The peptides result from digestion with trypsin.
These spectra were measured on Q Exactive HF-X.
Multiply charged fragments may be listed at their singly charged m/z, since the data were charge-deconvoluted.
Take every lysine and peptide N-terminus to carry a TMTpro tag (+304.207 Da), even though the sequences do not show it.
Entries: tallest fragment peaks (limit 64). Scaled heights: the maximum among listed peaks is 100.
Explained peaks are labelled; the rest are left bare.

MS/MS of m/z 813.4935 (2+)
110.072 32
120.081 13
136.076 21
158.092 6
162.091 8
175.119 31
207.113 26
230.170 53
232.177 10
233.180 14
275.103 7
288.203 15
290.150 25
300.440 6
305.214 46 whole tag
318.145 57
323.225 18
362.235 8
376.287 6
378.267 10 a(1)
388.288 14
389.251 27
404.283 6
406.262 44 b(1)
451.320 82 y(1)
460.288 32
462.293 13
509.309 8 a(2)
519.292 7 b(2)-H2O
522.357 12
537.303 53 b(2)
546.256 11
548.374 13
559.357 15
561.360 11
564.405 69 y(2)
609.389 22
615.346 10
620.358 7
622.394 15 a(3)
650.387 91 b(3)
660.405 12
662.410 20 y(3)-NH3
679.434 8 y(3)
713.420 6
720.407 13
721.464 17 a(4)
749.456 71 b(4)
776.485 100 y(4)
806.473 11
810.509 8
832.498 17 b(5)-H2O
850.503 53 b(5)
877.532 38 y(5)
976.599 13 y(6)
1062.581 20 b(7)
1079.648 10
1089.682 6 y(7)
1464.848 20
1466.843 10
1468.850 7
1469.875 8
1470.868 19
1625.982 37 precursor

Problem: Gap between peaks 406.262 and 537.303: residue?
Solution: gap=131.041; residue=methionine (M); residue mass=131.040

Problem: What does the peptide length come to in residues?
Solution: Length: 9 residues.

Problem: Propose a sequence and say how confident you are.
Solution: TMLVTPDLK, probability 99%

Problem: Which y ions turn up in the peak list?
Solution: y1, y2, y3, y4, y5, y6 and y7.

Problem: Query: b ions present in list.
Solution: b1, b2, b3, b4, b5 and b7.